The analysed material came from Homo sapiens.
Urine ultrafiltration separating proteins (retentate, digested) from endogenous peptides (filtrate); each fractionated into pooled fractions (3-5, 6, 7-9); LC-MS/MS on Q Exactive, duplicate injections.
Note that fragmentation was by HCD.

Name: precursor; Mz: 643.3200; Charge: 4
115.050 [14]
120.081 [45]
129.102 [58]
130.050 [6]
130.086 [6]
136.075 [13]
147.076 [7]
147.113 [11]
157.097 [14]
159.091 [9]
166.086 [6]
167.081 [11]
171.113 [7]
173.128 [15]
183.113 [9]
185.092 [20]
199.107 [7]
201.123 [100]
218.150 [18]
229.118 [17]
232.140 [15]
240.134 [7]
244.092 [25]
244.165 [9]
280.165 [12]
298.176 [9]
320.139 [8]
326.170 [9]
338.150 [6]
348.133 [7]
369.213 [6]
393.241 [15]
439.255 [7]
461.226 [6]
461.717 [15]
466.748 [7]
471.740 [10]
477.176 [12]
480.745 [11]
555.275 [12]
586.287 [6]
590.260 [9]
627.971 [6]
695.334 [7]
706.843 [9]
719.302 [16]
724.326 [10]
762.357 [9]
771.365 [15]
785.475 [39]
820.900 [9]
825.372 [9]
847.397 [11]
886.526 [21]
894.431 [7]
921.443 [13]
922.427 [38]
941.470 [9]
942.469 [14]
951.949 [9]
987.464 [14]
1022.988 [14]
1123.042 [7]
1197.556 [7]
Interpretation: DLPSLAADFVESKDVC(+57.02)KNYAEAK
Conf.: high, 99%
Other contenders: nothing close
PTMs: carbamidomethylation on C16 | Monoisotopic mass: 2569.2370 Da | Precursor error: +5.4 ppm | Order taken from the database: D1-L2, S4-L5, S12-K13, D14-K17, N18-E21
Peaks accounted for:
115.050 [14] [none]
120.081 [45] [immonium F]
129.102 [58] [y1-H2O]
130.050 [6] [none]
130.086 [6] [y1-NH3]
136.075 [13] [immonium Y]
147.076 [7] [none]
147.113 [11] [y1]
157.097 [14] [none]
159.091 [9] [none]
166.086 [6] [none]
167.081 [11] [none]
171.113 [7] [none]
173.128 [15] [none]
183.113 [9] [none]
185.092 [20] [none]
199.107 [7] [none]
201.123 [100] [a2]
218.150 [18] [y2]
229.118 [17] [b2]
232.140 [15] [none]
240.134 [7] [none]
244.092 [25] [none]
244.165 [9] [none]
280.165 [12] [none]
298.176 [9] [a3]
320.139 [8] [none]
326.170 [9] [b3]
338.150 [6] [none]
348.133 [7] [none]
369.213 [6] [internal PSLA]
393.241 [15] [none]
439.255 [7] [none]
461.226 [6] [none]
461.717 [15] [none]
466.748 [7] [none]
471.740 [10] [none]
477.176 [12] [none]
480.745 [11] [none]
555.275 [12] [internal PSLAAD]
586.287 [6] [y21⁴⁺]
590.260 [9] [none]
627.971 [6] [none]
695.334 [7] [y6]
706.843 [9] [y12²⁺]
719.302 [16] [none]
724.326 [10] [none]
762.357 [9] [y13-H2O²⁺]
771.365 [15] [y13²⁺]
785.475 [39] [none]
820.900 [9] [y14²⁺]
825.372 [9] [none]
847.397 [11] [none]
886.526 [21] [none]
894.431 [7] [y15²⁺]
921.443 [13] [none]
922.427 [38] [none]
941.470 [9] [none]
942.469 [14] [none]
951.949 [9] [y16²⁺]
987.464 [14] [y17²⁺]
1022.988 [14] [y18²⁺]
1123.042 [7] [y20²⁺]
1197.556 [7] [y10]